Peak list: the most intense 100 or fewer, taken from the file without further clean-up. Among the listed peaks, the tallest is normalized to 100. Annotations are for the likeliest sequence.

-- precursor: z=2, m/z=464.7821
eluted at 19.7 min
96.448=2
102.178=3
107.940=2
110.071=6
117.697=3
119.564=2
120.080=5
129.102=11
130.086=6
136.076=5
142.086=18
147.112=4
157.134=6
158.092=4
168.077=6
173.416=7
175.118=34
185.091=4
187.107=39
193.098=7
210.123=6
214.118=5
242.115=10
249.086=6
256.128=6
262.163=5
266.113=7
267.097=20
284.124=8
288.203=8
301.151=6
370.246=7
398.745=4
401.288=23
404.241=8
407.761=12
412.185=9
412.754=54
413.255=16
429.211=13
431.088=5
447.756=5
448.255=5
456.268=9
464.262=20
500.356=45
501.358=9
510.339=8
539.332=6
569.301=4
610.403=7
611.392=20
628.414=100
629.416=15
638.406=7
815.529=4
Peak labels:
y_1-NH3 158.092
y_1 175.118
b_4-NH3 2+ 256.128
b_2-NH3 284.124
y_2 288.203
b_2 301.151
y_3 401.288
y_6 2+ 407.761
b_3-NH3 412.185
b_3 429.211
parent-NH3 2+ 456.268
y_4 500.356
y_4 13C 501.358
y_5-NH3 611.392
y_5 628.414
y_5 13C 629.416
Ranked matches:
- NK[Carboxymethyl]QVLLR [favoured, 75%]
Precursor neutral mass: 927.550 Da

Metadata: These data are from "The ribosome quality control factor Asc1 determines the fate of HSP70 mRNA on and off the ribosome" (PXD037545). The sample derives from Saccharomyces cerevisiae. Sample conditions: strain: BY4741; material: cell lysate; genotype: Asc1-3xFLAG tagged; treatment: heat shock 42°C; time: 1 h; medium: YPD; extract: anti-FLAG immunoprecipitation. Proteolysis: trypsin. Mass spectrometer used: Orbitrap Fusion.